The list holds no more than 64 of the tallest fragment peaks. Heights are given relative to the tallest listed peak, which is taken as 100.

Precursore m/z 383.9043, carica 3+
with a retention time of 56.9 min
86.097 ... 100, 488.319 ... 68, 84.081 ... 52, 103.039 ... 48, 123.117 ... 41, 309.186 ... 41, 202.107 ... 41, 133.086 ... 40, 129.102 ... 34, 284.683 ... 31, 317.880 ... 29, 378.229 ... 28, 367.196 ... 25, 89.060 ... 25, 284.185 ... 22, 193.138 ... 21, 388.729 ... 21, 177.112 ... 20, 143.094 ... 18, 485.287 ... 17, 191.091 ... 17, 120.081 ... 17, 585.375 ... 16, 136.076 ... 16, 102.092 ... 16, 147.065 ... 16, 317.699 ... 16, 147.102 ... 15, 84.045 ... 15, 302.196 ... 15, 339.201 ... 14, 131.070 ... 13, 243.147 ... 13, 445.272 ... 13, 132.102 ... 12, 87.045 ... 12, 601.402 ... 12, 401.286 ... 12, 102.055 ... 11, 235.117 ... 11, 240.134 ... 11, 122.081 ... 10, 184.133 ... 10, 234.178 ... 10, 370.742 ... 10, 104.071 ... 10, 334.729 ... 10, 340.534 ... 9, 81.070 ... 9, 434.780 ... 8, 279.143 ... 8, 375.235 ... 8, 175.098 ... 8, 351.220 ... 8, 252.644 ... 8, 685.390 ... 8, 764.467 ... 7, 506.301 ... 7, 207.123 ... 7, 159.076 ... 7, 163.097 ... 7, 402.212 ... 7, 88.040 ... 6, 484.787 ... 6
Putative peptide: KEKYISLRL (confidence 0.99)
Modified residues: none | Calculated monoisotopic mass: 1148.6917 Da | Precursor mass error: -0.6 ppm | Explained intensity: 29% | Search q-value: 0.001 | Precursor neutral mass: 1148.691 Da | Stretches of unproven order: K1-K3, L7-R8
Assignments: y1 +L (132.102), y3 +LR (401.286), y4 +S (488.319), y5 +I (601.402), y6 +Y (764.467), b2-H2O (240.134), prec-NH3³⁺ (378.229), Imm-E-H2O (84.045), Imm-K-NH3 (84.081), Imm-L/I (86.097), Imm-E (102.055), Imm-Y (136.076)

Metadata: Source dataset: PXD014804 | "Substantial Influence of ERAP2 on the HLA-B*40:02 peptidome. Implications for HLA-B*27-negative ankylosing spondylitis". The sample derives from Homo sapiens. Sample conditions: strain: HMy2.C1R transfected with HLA-B*40:02; material: B lymphoblastoid cells; extract: HLA class I-bound peptides (W6/32 immunoaffinity, acid elution). Digestion: none; peptides measured without protease treatment. MS instrument: Q Exactive | fragmentation: HCD.